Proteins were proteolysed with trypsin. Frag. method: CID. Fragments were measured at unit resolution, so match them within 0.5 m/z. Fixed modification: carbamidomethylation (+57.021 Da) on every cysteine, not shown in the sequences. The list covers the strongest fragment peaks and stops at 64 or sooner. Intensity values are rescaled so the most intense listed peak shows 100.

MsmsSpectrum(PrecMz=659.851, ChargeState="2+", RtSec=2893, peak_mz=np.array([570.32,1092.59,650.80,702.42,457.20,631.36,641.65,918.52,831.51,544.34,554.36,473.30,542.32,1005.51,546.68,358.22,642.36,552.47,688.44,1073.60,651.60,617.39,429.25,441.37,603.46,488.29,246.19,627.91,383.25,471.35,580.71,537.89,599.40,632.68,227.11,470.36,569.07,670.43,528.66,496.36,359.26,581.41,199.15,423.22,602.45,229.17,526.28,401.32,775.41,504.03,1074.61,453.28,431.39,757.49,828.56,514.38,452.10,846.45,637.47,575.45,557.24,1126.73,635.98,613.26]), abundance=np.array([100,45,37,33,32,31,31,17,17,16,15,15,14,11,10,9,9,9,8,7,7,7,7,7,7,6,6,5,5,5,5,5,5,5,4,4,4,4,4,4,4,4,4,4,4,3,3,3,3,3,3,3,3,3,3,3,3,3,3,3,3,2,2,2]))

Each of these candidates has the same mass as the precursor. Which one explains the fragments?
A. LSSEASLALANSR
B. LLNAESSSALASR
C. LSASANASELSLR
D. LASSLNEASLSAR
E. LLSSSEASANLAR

E, i.e. LLSSSEASANLAR. Ion types: b and y; matched: 7 for A, 5 for B, 8 for C, 4 for D and 20 for E.

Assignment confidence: confident
Peak assignments: [(1092.59, "y11"), (650.80, "parent-18(2+)"), (702.42, "y7"), (631.36, "y6"), (918.52, "y9"), (831.51, "y8"), (544.34, "y5"), (473.30, "y4"), (1005.51, "y10"), (546.68, "y11(2+)"), (688.44, "b7"), (1073.60, "b11"), (617.39, "b6"), (603.46, "y12(2+)"), (488.29, "b5"), (246.19, "y2"), (383.25, "b4-18"), (599.40, "b6-18"), (470.36, "b5-18"), (670.43, "b7-18"), (359.26, "y3"), (199.15, "a2"), (229.17, "y2-17"), (526.28, "y5-18"), (401.32, "b4"), (775.41, "b8"), (757.49, "b8-18"), (846.45, "b9")]